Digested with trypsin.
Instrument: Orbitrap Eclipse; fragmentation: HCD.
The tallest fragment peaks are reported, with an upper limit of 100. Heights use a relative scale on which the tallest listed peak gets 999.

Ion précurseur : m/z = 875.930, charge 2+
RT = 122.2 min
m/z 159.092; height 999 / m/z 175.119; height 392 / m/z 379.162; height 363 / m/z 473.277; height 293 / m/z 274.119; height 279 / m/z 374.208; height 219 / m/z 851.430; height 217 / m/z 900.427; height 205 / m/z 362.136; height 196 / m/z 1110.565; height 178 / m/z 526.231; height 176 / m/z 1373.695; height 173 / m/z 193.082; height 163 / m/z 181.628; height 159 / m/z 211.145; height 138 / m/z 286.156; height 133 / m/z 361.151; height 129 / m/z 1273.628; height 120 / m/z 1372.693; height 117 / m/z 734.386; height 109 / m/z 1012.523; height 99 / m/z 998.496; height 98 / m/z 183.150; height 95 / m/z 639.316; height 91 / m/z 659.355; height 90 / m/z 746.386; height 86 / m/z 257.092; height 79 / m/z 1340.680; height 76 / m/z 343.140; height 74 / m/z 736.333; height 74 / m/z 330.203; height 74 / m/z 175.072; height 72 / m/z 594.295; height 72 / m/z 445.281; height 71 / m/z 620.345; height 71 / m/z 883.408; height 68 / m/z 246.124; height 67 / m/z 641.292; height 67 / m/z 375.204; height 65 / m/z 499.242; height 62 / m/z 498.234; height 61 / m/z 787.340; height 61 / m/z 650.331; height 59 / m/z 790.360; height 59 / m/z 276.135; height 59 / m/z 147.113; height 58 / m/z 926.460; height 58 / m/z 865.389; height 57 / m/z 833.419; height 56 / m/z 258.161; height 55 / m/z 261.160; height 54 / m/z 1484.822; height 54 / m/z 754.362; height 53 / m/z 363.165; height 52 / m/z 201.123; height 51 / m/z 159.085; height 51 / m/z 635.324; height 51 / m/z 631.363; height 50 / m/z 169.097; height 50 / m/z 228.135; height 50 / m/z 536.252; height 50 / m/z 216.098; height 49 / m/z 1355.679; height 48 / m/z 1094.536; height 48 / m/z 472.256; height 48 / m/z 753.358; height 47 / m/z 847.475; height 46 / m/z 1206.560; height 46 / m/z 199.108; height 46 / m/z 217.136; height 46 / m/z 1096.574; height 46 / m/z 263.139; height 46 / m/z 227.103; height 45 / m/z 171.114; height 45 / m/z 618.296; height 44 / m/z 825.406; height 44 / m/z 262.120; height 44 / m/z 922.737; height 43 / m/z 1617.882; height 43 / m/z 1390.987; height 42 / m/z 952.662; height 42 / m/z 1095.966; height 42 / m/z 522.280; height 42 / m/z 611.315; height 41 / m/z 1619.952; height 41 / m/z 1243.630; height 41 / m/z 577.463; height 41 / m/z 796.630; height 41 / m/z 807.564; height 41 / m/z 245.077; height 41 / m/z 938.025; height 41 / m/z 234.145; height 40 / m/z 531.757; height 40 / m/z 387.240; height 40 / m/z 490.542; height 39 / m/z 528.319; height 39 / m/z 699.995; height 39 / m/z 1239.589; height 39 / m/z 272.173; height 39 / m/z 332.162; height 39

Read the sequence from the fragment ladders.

The precursor's neutral mass is 1749.845 Da, given m/z 875.930 and charge 2+.

y series, read from the C-terminus, beginning at water plus a proton (19.018):
y2 193.082: +174.064 = a mass that would fit S + S
y? 641.292: +448.210 = residues left unassigned
y? 851.430: +210.138 = a gap that could be L/I + P
y? 998.496: +147.066 = F
How far from the last y ion to MH+? 752.36 = residues left unassigned

b ladder, read from the N-terminal end, beginning with a proton (1.007):
b? 379.162: +378.155 = residues left unassigned
b? 526.231: +147.069 = F
b? 639.316: +113.085 = L/I
b? 753.358: +114.042 = N
b? 900.427: +147.069 = F
b? 1110.565: +210.138 = a gap that could be L/I + P
b? 1273.628: +163.063 = Y
b? 1372.693: +99.065 = V
From the last b ion to the whole peptide (MH+, less water): 360.15 = residues left unassigned

b 1372.693 plus y 193.082 differs from the neutral mass plus two protons by 186.08 = W

Result: {378.155}FLNF{210.138}YVW{174.064}, incomplete where a mass is shown. L = Leu or Ile.

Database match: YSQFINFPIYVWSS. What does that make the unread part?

Gap 378.155 -> YSQ (378.154)
Gap 210.138 -> PI (210.137)
Gap 174.064 -> SS (174.064)
The whole peptide comes to 1749.840 Da, against 1749.845 measured.

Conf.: 99%
Marked peaks: y2+ (193.08) | y5+ (641.29) | y7+ (851.43) | y8+ (998.50) | b3+ (379.16) | b4+ (526.23) | b5+ (639.32) | b6+ (753.36) | b7+ (900.43) | b9+ (1110.57) | b10+ (1273.63) | b11+ (1372.69) | y2-H2O+ (175.07) | y7-H2O+ (833.42) | y9-H2O+ (1094.54) | b3-H2O+ (361.15) | b3-NH3+ (362.14) | b6-NH3+ (736.33) | b7-NH3+ (883.41) | b11-NH3+ (1355.68) | a4+ (498.23) | a5+ (611.32) | internal SQF (363.17) | internal PIY (374.21) | internal FIN (375.20) | internal INFP (472.26) | internal PIYV (473.28) | internal YVWS (536.25) | internal PIYVW (659.36) | internal PIYVWS (746.39) | W immonium (159.09) | b11+ M+1 (1373.70)